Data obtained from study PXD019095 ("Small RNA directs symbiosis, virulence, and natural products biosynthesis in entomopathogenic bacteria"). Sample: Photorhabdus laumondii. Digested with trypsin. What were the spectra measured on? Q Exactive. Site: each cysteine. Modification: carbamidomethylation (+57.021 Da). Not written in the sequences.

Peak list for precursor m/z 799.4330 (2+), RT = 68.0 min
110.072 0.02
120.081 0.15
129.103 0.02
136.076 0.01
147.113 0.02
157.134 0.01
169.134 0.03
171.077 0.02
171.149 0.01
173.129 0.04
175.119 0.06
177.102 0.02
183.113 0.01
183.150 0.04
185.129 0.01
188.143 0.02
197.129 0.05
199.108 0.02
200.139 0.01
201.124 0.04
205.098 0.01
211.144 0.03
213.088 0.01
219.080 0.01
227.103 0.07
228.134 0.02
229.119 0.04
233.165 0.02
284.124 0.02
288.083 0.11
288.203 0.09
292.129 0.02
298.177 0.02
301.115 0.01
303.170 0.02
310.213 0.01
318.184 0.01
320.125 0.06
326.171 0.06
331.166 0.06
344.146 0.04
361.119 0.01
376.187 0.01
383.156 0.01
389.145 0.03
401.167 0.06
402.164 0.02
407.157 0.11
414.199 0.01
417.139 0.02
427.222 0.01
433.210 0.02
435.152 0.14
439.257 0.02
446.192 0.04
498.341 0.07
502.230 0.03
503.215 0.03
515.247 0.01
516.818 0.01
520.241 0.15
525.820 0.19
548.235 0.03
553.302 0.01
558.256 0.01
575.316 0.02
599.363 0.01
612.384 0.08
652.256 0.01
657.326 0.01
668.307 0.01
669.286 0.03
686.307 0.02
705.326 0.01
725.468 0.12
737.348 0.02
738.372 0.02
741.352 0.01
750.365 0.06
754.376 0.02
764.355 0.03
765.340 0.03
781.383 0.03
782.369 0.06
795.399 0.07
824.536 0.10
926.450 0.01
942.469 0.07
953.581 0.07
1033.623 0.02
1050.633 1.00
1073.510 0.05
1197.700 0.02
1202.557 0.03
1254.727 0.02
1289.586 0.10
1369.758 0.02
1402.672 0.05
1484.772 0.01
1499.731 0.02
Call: IDDGFPEVINPLLR
Est. probability: 99%
Modified residues: none | Elemental formula: C73H116N18O22 | Intensity explained: 65% | Bond coverage: 12 of 13 | Protein: Type VI secretion system baseplate subunit TssF (GPY51_17520, A0A6L9JV73) | Organism: Photorhabdus laumondii | Observed mass: 1596.851 Da
What each peak is: y1 +R (175.119) | y2 +L (288.203) | y4 +PL (498.341) | y5 +N (612.384) | y6 +I (725.468) | y7 +V (824.536) | y8 +E (953.581) | y9 +P (1050.633) | y9++ (525.820) | y10 +F (1197.700) | y11 +G (1254.727) | y12 +D (1369.758) | y13 +D (1484.772) | b2 +ID (229.119) | b3 +D (344.146) | b4 +G (401.167) | b5 +F (548.235) | y9-H2O++ (516.818) | b4-H2O (383.156) | a2 (201.124) | a5 (520.241) | internal-GF-CO (177.102) | internal-PL-CO (183.150) | internal-PE-CO (199.108) | internal-IN-CO (200.139) | internal-GF (205.098) | internal-PL (211.144) | internal-PE (227.103) | internal-IN (228.134) | internal-DDG (288.083) | internal-DGF (320.125) | internal-PEV (326.171) | internal-DDGF (435.152) | internal-PEVI (439.257) | internal-PEVIN (553.302) | immonium F (120.081) | b4 13C (402.164)